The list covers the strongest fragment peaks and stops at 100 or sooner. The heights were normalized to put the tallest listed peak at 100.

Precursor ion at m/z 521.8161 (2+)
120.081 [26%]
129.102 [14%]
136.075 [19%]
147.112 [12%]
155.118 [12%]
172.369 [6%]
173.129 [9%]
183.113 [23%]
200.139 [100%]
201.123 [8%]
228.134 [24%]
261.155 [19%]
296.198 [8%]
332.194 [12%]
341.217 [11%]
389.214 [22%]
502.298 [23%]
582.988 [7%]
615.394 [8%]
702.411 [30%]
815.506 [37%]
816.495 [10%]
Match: NLLSILGANK
Assignment confidence: 99%
Mods: none | Molecular formula: C46H83N13O14 | Monoisotopic mass: 1041.6182 Da | Bond coverage: 7 of 9 | Organism: Olea europaea | Neutral mass: 1041.618 Da
Interpreted peaks:
y1-H2O+	129.102
y1+	147.112
internal LS-CO	173.129
internal LS-H2O	183.113
a2+	200.139
internal LS	201.123
b2+	228.134
y2+	261.155
y3+	332.194
b3+	341.217
y4+	389.214
y5+	502.298
y7+	702.411
y8+	815.506

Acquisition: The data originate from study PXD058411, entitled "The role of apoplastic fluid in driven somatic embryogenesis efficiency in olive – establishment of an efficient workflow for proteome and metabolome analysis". Sample organism: Olea europaea subsp. europaea. Sample conditions: strain: cultivar Galega vulgar, embryogenic line; material: conditioned culture medium (secretome). The protease here was trypsin. MS/MS acquired on Orbitrap Exploris 240.